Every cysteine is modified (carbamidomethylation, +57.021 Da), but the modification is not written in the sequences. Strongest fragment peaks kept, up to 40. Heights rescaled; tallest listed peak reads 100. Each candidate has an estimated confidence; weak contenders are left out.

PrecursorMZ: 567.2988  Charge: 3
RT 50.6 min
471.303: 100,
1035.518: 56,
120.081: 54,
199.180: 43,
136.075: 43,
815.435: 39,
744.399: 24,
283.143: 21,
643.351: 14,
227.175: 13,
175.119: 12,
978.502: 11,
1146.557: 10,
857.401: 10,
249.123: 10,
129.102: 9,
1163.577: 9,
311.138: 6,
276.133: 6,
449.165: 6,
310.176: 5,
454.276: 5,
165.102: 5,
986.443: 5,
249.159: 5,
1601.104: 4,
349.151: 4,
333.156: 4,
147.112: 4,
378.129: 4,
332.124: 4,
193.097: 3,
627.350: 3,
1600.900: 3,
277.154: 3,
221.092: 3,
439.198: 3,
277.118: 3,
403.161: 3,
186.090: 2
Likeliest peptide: LLYFQGYATGDPAKR (0.99)
Modified residues: none
Elemental formula: C79H118N20O22
Monoisotopic mass: 1698.8730 Da
Precursor error: +0.9 ppm
Explained intensity: 86%
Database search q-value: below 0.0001
Protein's organism: Schistosoma mansoni
Observed mass: 1698.875 Da
Fragment matches:
| m/z | ion |
|---|---|
| 175.119 | y1 |
| 471.303 | y4 |
| 643.351 | y6 |
| 744.399 | y7 |
| 815.435 | y8 |
| 978.502 | y9 |
| 1035.518 | y10 |
| 1163.577 | y11 |
| 227.175 | b2 |
| 454.276 | y4-NH3 |
| 1146.557 | y11-NH3 |
| 199.180 | a2 |
| 193.097 | internal GY-CO |
| 221.092 | internal GY |
| 249.159 | internal LY-CO |
| 276.133 | internal FQ |
| 277.154 | internal LY |
| 283.143 | internal YF-CO |
| 311.138 | internal YF |
| 333.156 | internal FQG |
| 349.151 | internal QGY |
| 439.198 | internal YFQ |
| 120.081 | imm F |
| 136.075 | imm Y |

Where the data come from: Material from Schistosoma mansoni was analysed. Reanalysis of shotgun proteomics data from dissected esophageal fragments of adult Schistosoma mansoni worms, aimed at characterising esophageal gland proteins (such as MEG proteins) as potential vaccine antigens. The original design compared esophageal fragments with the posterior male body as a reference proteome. Conditions of this sample: material: esophageal fragment of adult worm; time: adult, 45 days after mouse infection. For digestion, trypsin was used. Instrument | Q Exactive HF.